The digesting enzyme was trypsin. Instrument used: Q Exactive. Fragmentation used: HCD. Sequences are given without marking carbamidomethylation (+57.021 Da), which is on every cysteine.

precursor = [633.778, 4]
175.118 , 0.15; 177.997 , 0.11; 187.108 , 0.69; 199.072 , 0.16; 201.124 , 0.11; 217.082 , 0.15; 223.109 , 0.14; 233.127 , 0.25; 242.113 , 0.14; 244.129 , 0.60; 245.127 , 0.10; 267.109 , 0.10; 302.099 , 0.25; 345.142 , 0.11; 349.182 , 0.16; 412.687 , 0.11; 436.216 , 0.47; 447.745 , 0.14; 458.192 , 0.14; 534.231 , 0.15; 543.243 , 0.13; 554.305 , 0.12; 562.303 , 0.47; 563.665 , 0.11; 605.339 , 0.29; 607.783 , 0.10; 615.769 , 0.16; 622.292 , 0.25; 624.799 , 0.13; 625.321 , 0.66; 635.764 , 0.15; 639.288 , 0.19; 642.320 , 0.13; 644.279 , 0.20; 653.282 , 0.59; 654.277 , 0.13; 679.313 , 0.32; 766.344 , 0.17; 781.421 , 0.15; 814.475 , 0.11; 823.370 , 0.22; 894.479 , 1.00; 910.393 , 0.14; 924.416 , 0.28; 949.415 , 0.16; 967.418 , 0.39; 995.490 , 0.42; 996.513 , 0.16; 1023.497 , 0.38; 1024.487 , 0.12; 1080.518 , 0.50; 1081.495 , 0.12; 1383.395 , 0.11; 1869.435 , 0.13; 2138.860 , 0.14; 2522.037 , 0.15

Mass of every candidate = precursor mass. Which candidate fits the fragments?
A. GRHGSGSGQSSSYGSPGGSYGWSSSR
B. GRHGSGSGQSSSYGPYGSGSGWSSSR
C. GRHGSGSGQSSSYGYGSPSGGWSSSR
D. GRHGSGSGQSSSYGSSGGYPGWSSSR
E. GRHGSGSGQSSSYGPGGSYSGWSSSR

Answer: B, GRHGSGSGQSSSYGPYGSGSGWSSSR. b and y ion matches: 9 for A, 13 for B, 10 for C, 9 for D and 10 for E.

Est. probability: 0.99
Annotated peaks: 175.118 y_1, 245.127 y_2-NH3, 349.182 y_3, 412.687 b_9^2, 436.216 y_4, 534.231 b_12-H2O^2, 543.243 b_12^2, 615.769 b_13-H2O^2, 622.292 y_5, 639.288 b_7, 644.279 b_14-H2O^2, 653.282 b_14^2, 679.313 y_6, 766.344 y_7, 823.370 y_8, 910.393 y_9, 949.415 y_10-H2O, 967.418 y_10